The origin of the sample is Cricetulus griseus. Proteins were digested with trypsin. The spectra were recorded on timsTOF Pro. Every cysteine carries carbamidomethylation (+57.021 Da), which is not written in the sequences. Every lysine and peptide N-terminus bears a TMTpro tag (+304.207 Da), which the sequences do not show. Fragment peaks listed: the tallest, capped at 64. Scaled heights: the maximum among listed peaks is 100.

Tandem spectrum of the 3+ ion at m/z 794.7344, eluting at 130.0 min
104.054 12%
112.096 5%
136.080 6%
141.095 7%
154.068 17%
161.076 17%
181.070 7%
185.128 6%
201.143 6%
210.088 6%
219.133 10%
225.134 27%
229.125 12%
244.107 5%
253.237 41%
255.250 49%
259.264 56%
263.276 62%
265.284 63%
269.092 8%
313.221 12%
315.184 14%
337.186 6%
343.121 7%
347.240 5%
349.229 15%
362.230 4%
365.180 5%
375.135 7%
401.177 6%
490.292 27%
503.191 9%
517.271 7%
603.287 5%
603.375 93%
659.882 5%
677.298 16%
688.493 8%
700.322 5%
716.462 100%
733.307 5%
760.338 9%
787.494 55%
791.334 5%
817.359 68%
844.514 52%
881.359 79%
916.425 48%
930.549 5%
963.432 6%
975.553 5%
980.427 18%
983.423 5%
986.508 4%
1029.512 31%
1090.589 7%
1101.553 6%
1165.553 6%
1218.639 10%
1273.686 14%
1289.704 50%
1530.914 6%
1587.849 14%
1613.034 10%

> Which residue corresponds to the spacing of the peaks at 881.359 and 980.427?
A residue mass of 99.068, that of valine (V), matches the observed gap of 99.068.

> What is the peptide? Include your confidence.
GQLIAGMDQALVGM(+15.99)CVNER 0.99

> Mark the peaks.
517.271 y4, 677.298 y5, 881.359 y7, 980.427 y8, 362.230 b1, 490.292 b2, 603.375 b3, 716.462 b4, 787.494 b5, 844.514 b6, 975.553 b7, 1090.589 b8, 1218.639 b9, 1289.704 b10, 401.177 y3-NH3, 760.338 y6-CH4SO, 817.359 y7-CH4SO, 916.425 y8-CH4SO, 1029.512 y9-CH4SO, 185.128 int(IA), 503.191 int(CVNE), 104.054 imm M

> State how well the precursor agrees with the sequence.
Calculated m/z 794.7348 implies an error of -0.5 ppm.

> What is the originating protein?
peptidylprolyl isomerase (Fkbp9, G3HMQ0), residues 88 to 106.